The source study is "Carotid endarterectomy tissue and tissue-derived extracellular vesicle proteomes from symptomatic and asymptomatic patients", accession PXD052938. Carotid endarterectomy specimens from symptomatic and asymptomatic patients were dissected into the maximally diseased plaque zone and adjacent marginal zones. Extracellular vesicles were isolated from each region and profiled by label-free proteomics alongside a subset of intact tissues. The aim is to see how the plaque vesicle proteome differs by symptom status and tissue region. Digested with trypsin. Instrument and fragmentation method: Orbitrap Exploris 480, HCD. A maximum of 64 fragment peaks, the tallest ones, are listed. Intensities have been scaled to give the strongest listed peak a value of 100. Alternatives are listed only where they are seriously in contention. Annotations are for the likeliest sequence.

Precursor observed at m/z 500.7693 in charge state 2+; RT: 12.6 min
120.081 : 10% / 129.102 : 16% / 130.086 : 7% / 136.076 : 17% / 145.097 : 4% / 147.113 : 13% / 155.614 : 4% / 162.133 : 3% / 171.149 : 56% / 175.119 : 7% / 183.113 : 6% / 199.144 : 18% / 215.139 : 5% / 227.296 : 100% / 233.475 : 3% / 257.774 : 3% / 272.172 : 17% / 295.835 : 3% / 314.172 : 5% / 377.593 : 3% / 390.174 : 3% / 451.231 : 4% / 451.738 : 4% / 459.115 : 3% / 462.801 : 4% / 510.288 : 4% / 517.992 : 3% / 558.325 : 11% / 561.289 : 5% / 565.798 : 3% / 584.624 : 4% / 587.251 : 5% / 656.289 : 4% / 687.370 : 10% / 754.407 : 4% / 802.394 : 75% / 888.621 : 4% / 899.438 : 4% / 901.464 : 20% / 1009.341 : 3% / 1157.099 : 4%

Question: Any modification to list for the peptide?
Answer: No, nothing to report.

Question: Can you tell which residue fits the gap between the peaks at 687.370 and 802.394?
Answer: Here the gap is 115.024, a match for aspartate (D) with its residue mass of 115.027.

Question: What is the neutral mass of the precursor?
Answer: Result 999.524 Da; calc: (m/z − 1.00728) × 2.

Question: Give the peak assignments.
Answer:
147.113 y1
558.325 y6
687.370 y7
802.394 y8
901.464 y9
451.231 y9^2+
199.144 b2
314.172 b3
129.102 y1-H2O
130.086 y1-NH3
171.149 a2

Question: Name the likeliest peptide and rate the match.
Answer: VVDEGPTGVK (prob. 0.99)

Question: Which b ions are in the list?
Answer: b2 and b3.